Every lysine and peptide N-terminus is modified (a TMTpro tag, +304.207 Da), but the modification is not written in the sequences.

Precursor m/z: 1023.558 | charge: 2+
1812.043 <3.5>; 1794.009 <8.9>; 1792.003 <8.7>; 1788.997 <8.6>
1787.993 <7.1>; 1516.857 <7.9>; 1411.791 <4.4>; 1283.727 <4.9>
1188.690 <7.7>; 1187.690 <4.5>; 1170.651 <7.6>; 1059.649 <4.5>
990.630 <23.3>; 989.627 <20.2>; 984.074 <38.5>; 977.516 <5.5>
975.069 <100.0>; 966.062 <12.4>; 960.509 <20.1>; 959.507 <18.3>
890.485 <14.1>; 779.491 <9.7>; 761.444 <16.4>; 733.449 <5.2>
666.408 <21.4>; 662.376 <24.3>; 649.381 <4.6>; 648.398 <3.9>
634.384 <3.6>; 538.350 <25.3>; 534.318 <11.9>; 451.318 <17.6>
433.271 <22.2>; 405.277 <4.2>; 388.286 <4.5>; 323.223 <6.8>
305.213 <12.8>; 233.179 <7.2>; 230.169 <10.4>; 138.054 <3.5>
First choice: QTQVES(ph)PLLQSK [0.99]
Mods: phosphorylation on S6 | Monoisotopic mass: 2045.1055 Da | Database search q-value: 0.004 | Precursor neutral mass: 2045.101 Da | Order taken from the database: P7-L8
Annotation:
intact tag	305.213
a1	405.277
b1	433.271
y1	451.318
b2	534.318
y2	538.350
a3	634.384
y3-H2O	648.398
y3-NH3	649.381
b3	662.376
y3	666.408
a4	733.449
b4	761.444
y4	779.491
b5	890.485
b6-H3PO4	959.507
b6-H3PO4 iso1	960.509
y6	989.627
y6 iso1	990.630
y8-H3PO4	1187.690

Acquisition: Sample details: fraction: 1. Proteolytic enzyme: trypsin. For these spectra the fragmentation method was HCD.